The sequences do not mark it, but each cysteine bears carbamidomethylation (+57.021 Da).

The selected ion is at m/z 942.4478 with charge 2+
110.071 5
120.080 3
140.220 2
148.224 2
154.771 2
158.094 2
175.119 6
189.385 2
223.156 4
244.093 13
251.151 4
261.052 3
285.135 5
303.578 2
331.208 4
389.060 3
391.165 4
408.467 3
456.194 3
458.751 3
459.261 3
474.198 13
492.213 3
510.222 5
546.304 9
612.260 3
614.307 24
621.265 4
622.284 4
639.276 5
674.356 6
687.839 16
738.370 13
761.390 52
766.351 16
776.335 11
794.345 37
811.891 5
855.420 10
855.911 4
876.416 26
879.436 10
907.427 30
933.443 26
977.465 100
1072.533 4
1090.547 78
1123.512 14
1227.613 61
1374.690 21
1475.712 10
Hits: {"SSSFTFHITDSQSQGVR": 0.99}
PTMs: none; Precursor mass error: +0.0 ppm; Matched intensity: 93%; Backbone bonds with an ion: 14 of 16; Protein match: Ran-binding protein 3-like (RANBP3L, Q86VV4); Residues: 75-91; Neutral mass: 1882.881 Da; Stretches of unproven order: G15-V16
Ions assigned:
y9 977.465
y10 1090.547
y11 1227.613
y7 761.390
b7 794.345
b8 907.427
p-H2O²⁺ 933.443
y8 876.416
y11²⁺ 614.307
y12 1374.690
y12²⁺ 687.839
a7 766.351
b10 1123.512
y13²⁺ 738.370
b3-H2O 244.093
b7-H2O 776.335
y13 1475.712
a8 879.436
y15²⁺ 855.420
y5 546.304
y6 674.356
y1 175.119
y14²⁺ 811.891
b5 510.222
FH internal 285.135
imm(H) 110.071
b6-H2O 639.276
y3 331.208
HI internal 251.151
y10-H2O 1072.533
HI-CO internal 223.156
b4-H2O 391.165
b5-H2O 492.213
imm(F) 120.080
y4 459.261
y1-NH3 158.094

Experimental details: Source organism: Homo sapiens. The proteins were cleaved with trypsin. Fragmentation mode: HCD.